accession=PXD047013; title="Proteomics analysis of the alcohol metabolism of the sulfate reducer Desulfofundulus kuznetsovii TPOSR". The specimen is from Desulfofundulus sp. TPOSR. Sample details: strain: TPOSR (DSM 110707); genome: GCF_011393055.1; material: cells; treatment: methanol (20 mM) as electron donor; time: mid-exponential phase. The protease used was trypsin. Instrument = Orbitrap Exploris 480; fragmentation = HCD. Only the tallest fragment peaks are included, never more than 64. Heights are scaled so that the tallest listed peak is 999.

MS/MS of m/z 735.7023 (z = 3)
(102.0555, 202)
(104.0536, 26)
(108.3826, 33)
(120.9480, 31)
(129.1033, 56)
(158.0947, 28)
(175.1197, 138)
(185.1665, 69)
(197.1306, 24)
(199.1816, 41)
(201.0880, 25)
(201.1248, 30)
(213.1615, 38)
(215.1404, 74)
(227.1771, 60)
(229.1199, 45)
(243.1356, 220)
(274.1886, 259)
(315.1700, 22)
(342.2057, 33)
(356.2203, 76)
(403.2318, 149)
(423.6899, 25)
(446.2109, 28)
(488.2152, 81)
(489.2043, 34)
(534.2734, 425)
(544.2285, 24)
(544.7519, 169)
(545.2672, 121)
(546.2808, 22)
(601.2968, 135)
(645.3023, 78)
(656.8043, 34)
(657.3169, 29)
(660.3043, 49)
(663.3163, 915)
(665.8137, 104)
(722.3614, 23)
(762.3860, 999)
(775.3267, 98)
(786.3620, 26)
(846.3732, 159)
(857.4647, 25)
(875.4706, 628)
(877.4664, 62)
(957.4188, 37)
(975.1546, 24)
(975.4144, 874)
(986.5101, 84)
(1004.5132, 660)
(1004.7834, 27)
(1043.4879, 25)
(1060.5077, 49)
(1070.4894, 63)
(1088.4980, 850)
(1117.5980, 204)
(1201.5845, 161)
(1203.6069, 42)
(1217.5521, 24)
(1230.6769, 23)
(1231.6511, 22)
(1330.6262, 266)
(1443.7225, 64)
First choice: KADMVDDAELLELVEMEVR
Conf.: confident, 99%
Also possible: none found
Calculated monoisotopic mass: 2204.0705 Da; Precursor error: +6.6 ppm; Share of listed intensity explained: 93%; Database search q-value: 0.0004; Source protein: Elongation factor Tu (tuf, A0A1M6M036); Measured neutral mass: 2204.085 Da; Specificity: one end was not made by the enzyme; Order not fixed by the main ion series: K1-D3, V5-D6
Peak identities:
(102.0555, 202) (immonium E)
(104.0536, 26) (immonium M)
(108.3826, 33) (unassigned)
(120.9480, 31) (unassigned)
(129.1033, 56) (unassigned)
(158.0947, 28) (y1-NH3)
(175.1197, 138) (y1)
(185.1665, 69) (internal LV-CO)
(197.1306, 24) (unassigned)
(199.1816, 41) (internal LL-CO)
(201.0880, 25) (internal AE)
(201.1248, 30) (internal VE-CO)
(213.1615, 38) (internal LV)
(215.1404, 74) (internal EL-CO)
(227.1771, 60) (internal LL)
(229.1199, 45) (internal VE)
(243.1356, 220) (internal EL)
(274.1886, 259) (y2)
(315.1700, 22) (b3)
(342.2057, 33) (internal ELV)
(356.2203, 76) (internal ELL)
(403.2318, 149) (y3)
(423.6899, 25) (b8++)
(446.2109, 28) (b4)
(488.2152, 81) (b9++)
(489.2043, 34) (internal VEME)
(534.2734, 425) (y4)
(544.2285, 24) (unassigned)
(544.7519, 169) (b10++)
(545.2672, 121) (unassigned)
(546.2808, 22) (unassigned)
(601.2968, 135) (b11++)
(645.3023, 78) (y5-H2O)
(656.8043, 34) (b12-H2O++)
(657.3169, 29) (unassigned)
(660.3043, 49) (b6)
(663.3163, 915) (y5)
(665.8137, 104) (b12++)
(722.3614, 23) (b13++)
(762.3860, 999) (y6)
(775.3267, 98) (b7)
(786.3620, 26) (unassigned)
(846.3732, 159) (b8)
(857.4647, 25) (y7-H2O)
(875.4706, 628) (y7)
(877.4664, 62) (unassigned)
(957.4188, 37) (unassigned)
(975.1546, 24) (unassigned)
(975.4144, 874) (b9)
(986.5101, 84) (y8-H2O)
(1004.5132, 660) (y8)
(1004.7834, 27) (unassigned)
(1043.4879, 25) (unassigned)
(1060.5077, 49) (a10)
(1070.4894, 63) (b10-H2O)
(1088.4980, 850) (b10)
(1117.5980, 204) (y9)
(1201.5845, 161) (b11)
(1203.6069, 42) (unassigned)
(1217.5521, 24) (unassigned)
(1230.6769, 23) (y10)
(1231.6511, 22) (unassigned)
(1330.6262, 266) (b12)
(1443.7225, 64) (b13)